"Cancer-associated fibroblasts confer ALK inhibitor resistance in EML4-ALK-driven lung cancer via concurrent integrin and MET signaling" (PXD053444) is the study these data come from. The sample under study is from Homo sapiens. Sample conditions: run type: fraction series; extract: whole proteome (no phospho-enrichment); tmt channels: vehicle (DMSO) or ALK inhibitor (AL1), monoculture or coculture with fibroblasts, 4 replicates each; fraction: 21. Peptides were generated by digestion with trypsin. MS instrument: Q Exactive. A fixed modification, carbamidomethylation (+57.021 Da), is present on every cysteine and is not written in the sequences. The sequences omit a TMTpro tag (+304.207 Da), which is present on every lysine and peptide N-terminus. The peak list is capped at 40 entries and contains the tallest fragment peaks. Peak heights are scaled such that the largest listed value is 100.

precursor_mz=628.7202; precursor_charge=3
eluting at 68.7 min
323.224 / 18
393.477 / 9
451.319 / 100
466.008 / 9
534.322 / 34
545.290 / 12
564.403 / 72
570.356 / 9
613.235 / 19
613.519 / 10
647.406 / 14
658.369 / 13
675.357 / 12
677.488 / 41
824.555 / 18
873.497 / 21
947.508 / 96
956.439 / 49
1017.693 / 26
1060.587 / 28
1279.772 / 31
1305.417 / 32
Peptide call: TQIDGQLFLIK - 0.99
Modified residues: only the fixed ones; Molecular formula: C75[13C]14H148N16[15N]4O23; Precursor error: +0.6 ppm; Share of listed intensity explained: 60%; Organism: Homo sapiens
Peak assignments:
  451.319 y1
  947.508 b6
  564.403 y2
  677.488 y3
  534.322 b2
  1060.587 b7
  824.555 y4
  647.406 b3